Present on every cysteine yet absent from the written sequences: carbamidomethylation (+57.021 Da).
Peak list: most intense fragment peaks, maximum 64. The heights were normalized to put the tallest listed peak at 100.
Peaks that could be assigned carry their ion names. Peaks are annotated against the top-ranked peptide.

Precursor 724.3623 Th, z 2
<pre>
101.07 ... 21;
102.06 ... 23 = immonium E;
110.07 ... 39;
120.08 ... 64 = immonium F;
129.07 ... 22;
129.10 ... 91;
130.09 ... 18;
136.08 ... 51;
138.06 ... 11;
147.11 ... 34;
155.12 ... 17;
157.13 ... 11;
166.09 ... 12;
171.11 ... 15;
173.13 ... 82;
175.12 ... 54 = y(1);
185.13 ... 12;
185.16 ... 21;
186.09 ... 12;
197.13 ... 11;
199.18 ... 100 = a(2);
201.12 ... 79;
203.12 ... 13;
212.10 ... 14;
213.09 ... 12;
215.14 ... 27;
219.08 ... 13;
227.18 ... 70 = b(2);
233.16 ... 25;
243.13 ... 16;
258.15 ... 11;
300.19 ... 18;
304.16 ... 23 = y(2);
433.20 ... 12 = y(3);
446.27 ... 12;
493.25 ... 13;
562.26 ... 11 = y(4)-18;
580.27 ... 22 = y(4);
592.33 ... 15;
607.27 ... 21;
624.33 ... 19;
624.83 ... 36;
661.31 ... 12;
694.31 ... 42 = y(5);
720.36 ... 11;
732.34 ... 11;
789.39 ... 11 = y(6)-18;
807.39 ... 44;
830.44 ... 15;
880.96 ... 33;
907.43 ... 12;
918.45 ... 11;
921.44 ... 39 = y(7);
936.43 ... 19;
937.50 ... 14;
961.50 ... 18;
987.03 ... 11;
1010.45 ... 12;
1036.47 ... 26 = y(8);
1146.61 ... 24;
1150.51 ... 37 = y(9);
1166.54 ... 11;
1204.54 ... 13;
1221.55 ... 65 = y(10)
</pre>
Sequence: LLANDNLNFEER
ID confidence: high, 99%
Modifications: none
Formula: C62H98N18O22
Calculated mass: 1446.7103 Da
Precursor mass error: -0.2 ppm
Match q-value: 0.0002
Measured neutral mass: 1446.710 Da
Order not shown by the fragments: N6-L7
Another precursor seems to contribute: ECPNESCGAGVFMASHFDR (3+), giving y(5) 661.31, y(6) 732.34, y(8) 1010.45, y(10) 1166.54

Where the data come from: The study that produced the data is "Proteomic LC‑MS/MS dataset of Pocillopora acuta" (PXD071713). Organism of origin: Pocillopora acuta. Recorded for this sample: material: whole larvae (pool of 10); time: stage 4 settler. Digestion: trypsin. Instrument: Q Exactive HF, HCD.